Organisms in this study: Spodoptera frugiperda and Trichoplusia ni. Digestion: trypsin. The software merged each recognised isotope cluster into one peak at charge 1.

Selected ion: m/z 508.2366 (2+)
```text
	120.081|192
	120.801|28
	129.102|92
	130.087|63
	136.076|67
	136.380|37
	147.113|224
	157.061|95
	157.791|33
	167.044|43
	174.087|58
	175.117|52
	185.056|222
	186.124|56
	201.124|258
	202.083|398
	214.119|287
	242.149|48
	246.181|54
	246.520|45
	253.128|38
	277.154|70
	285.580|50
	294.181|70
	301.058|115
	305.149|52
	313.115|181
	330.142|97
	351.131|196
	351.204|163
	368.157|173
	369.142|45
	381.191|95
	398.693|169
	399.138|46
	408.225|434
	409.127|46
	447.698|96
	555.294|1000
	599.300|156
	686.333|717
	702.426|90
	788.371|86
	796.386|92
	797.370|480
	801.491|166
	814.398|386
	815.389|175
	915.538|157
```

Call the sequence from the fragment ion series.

The uncharged mass of the precursor at m/z 508.2366 (2+) is 1014.459 Da.

Starting from water plus a proton (19.018), the y series reads from the C-terminus:
y1 147.113: +128.095 = K
y2 294.181: +147.068 = F
y3 351.204: +57.023 = G
y4 408.225: +57.021 = G
y5 555.294: +147.069 = F
y6 686.333: +131.039 = M
y7 814.398: +128.065 = Q
Last y ion to MH+: 201.07 = tentatively N + S, order unknown

b ions, from the N-terminus, starting at a proton (1.007):
b2 202.083: +201.076 = tentatively N + S, order unknown
b3 330.142: +128.059 = Q

Result: [201.076]QMFGGFK, incomplete where a mass is shown.

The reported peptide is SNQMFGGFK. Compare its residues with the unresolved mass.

- SN: calculated 201.075, observed 201.076
Whole peptide: calculated 1014.459 Da, measured 1014.459.

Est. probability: 0.99
Peaks accounted for: 147.113 -> y1 +K | 294.181 -> y2 +F | 351.204 -> y3 +G | 408.225 -> y4 +G | 555.294 -> y5 +F | 686.333 -> y6 +M | 814.398 -> y7 +Q | 202.083 -> b2 +SN | 330.142 -> b3 +Q | 129.102 -> y1-H2O | 130.087 -> y1-NH3 | 277.154 -> y2-NH3 | 797.370 -> y7-NH3 | 185.056 -> b2-NH3 | 313.115 -> b3-NH3 | 174.087 -> a2 | 120.081 -> Imm-F